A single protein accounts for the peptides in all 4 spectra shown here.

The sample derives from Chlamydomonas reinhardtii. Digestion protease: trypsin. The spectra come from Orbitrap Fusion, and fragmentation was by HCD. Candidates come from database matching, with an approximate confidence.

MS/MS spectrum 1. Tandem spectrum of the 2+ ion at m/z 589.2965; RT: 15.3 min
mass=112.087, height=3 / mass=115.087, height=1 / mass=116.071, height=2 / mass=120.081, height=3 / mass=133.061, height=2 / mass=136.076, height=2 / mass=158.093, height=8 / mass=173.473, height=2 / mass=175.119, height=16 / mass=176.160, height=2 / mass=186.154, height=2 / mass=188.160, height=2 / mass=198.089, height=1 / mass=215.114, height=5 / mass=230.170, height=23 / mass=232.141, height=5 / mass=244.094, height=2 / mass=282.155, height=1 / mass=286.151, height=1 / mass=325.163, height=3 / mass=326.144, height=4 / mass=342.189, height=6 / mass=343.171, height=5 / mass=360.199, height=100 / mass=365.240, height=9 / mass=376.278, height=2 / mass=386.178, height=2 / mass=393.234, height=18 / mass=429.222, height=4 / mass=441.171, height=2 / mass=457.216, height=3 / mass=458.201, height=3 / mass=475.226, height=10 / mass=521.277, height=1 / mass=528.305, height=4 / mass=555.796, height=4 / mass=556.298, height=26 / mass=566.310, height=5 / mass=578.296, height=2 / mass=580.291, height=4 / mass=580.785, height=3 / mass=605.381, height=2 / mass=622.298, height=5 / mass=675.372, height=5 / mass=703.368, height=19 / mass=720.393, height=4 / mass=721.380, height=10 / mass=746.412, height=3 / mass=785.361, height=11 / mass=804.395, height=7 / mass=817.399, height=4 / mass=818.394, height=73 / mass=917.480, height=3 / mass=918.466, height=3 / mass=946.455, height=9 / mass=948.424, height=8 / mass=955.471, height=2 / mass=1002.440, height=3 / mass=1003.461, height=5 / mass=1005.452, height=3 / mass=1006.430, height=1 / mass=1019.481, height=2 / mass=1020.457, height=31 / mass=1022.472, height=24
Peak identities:
112.09,Imm-R-NH3
120.08,Imm-F
136.08,Imm-Y
158.09,y1-NH3
175.12,y1
215.11,y2-NH3
230.17,cleaved tag
232.14,y2
244.09,int(N[+0.9840]Q)
342.19,y3-H2O
343.17,y3-NH3
360.20,y3
365.24,a1
393.23,b1
457.22,y4-H2O
458.20,y4-NH3
475.23,y4
528.31,a2
556.30,b2
580.29,precursor-H2O²⁺
580.79,precursor-NH3²⁺
622.30,y5
675.37,a3
703.37,b3
785.36,y6
818.39,b4
946.46,b5
ID: [+229.1629]-YYFN[+0.9840]QGR [confident]

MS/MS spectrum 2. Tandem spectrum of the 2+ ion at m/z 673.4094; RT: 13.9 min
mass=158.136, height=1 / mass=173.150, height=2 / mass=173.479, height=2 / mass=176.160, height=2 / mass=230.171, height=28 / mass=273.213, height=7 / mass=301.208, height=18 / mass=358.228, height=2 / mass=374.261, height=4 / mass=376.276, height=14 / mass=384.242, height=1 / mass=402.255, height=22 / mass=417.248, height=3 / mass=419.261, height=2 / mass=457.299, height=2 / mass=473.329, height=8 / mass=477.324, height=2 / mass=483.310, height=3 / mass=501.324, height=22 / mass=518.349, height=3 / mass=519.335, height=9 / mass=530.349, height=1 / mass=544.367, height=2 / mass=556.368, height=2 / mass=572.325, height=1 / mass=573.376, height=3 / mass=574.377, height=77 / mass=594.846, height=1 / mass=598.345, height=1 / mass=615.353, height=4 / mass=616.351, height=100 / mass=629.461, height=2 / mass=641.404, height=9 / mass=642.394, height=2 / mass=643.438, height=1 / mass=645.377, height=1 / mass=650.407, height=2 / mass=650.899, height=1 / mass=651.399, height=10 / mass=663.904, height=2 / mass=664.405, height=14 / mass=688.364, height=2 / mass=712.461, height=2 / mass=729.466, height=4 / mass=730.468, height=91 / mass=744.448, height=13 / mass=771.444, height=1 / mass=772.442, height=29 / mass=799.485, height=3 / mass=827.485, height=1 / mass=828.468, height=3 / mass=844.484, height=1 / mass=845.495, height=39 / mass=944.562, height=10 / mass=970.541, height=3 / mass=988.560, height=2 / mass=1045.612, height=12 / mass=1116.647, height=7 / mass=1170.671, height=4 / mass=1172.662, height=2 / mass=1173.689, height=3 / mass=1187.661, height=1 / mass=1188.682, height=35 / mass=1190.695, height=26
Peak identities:
230.17,cleaved tag
273.21,a1
301.21,b1
374.26,a2
376.28,y1
384.24,b2-H2O
402.26,b2
473.33,a3
477.32,y2
483.31,b3-H2O
501.32,b3
556.37,y3-H2O
574.38,y3
598.35,b4-H2O
616.35,b4
664.41,precursor-H2O²⁺
712.46,y5-H2O
730.47,y5
744.45,a6
772.44,b6
827.49,y6-H2O
828.47,y6-NH3
845.50,y6
944.56,y7
970.54,b8
1045.61,y8
ID: [+229.1629]-ATVN[+0.9840]GVPTK[+229.1629] [confident]

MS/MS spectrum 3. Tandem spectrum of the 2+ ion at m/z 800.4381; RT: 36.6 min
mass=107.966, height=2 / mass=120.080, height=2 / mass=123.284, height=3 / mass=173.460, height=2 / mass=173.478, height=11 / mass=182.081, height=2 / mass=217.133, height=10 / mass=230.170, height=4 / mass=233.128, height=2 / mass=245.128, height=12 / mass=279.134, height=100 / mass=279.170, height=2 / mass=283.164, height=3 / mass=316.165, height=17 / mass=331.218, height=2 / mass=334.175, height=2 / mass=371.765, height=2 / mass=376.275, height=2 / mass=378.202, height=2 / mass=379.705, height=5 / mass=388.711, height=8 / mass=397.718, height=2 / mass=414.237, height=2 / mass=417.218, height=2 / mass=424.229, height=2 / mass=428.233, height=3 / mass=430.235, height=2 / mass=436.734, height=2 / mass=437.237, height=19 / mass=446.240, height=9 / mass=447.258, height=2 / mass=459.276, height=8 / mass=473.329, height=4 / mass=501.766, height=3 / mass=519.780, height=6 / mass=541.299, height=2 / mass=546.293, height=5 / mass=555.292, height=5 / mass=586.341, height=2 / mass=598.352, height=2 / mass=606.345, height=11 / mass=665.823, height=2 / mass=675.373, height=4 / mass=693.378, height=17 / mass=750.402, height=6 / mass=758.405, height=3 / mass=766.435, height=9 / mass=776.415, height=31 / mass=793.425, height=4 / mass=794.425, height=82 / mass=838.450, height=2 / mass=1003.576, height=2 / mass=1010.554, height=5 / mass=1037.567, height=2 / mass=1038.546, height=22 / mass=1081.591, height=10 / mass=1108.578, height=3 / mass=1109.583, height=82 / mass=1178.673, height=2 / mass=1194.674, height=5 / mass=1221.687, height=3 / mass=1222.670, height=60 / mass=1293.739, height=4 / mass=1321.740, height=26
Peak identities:
120.08,Imm-F
182.08,y1
217.13,int(PF-CO)
230.17,cleaved tag
245.13,int(PF)
279.13,y2
316.17,int(PFA)
331.22,b1
378.20,y3
459.28,b2
606.35,b3
675.37,b4-H2O
693.38,b4
766.44,a5
776.42,b5-H2O
794.43,b5
1010.55,a7
1038.55,b7
1081.59,a8
1109.58,b8
1194.67,a9
1222.67,b9
1293.74,a10
1321.74,b10
ID: [+229.1629]-TQFSTPFALVPY [confident]

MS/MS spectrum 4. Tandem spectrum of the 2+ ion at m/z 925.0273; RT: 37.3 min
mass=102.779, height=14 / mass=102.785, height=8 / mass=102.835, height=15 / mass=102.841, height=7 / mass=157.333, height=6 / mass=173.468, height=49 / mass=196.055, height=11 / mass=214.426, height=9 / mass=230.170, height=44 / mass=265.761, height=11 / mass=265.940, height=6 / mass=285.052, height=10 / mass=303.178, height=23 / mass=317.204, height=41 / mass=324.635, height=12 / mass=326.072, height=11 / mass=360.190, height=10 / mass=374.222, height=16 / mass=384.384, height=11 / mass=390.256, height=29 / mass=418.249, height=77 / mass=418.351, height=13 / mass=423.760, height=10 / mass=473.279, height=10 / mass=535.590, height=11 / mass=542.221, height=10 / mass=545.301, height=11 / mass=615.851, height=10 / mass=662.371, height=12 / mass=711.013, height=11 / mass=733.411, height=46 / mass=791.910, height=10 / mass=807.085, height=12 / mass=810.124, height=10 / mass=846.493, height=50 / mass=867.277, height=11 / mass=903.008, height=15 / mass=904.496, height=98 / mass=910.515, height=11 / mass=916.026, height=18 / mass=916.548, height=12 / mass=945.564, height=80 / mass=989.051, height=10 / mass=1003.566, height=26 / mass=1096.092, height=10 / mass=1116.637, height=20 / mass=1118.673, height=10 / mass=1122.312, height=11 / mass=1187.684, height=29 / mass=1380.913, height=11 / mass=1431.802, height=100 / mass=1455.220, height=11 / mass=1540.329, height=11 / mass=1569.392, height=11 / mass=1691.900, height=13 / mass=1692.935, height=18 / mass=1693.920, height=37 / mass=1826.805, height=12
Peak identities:
230.17,cleaved tag
303.18,y3
317.20,b1
360.19,int(VPY)
390.26,a2
418.25,b2
473.28,int(LVPY)
545.30,y5
662.37,b4
733.41,b5
846.49,b6
904.50,y8
916.03,precursor-H2O²⁺
945.56,b7
1003.57,y9
1116.64,y10
1187.68,y11
1431.80,y13
ID: [+229.1629]-STPFALVPYVLEAGR [confident]

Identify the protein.
Pherophorin domain-containing protein (CHLRE_06g299150v5, A0A2K3DQU3).

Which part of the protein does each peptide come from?
ATVNGVPTK (106-114), YYFNQGR (294-300), TQFSTPFALVPY (419-430), STPFALVPYVLEAGR (422-436).

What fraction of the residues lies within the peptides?
6% coverage, from 34 of 572 residues.